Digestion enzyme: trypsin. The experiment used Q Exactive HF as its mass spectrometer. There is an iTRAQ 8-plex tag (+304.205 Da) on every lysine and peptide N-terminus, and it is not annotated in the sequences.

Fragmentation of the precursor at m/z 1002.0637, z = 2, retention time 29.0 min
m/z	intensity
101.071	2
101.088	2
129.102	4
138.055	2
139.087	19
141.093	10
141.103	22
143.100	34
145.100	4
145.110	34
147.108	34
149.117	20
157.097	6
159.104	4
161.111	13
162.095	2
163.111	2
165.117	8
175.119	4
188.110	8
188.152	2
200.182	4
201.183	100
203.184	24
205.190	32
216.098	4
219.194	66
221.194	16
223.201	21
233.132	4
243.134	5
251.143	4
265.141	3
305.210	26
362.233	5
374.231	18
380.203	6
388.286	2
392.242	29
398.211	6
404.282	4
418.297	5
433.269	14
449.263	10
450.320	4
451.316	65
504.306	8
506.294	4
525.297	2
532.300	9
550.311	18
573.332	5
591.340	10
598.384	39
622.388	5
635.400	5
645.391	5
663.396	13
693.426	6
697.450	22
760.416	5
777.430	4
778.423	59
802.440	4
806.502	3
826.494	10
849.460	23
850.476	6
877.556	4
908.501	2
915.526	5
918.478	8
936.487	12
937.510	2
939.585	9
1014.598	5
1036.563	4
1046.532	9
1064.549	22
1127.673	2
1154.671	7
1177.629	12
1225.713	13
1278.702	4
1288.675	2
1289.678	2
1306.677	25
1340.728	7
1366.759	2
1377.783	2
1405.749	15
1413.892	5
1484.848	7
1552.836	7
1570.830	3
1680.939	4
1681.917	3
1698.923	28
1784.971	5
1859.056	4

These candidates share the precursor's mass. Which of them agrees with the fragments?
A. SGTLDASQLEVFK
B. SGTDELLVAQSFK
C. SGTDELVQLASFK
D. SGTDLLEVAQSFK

The peptide is SGTLDASQLEVFK (A). Matched b and y ions stand at 20 for A, 7 for B, 7 for C and 9 for D.

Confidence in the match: 99%
Fragment annotation: {"y1": 451.316, "y2": 598.384, "y3": 697.450, "y4": 826.494, "y5": 939.585, "y7": 1154.671, "y8": 1225.713, "y9": 1340.728, "b1": 392.242, "b2": 449.263, "b3": 550.311, "b4": 663.396, "b5": 778.423, "b6": 849.460, "b7": 936.487, "b8": 1064.549, "b9": 1177.629, "b10": 1306.677, "b11": 1405.749, "b12": 1552.836, "b3-18": 532.300, "b4-18": 645.391, "b5-18": 760.416, "b7-18": 918.478, "b8-18": 1046.532, "b10-18": 1288.675, "a4": 635.400, "a7": 908.501, "imm. Q": 101.071, "tag ion": 305.210, "b10-18 isotope": 1289.678}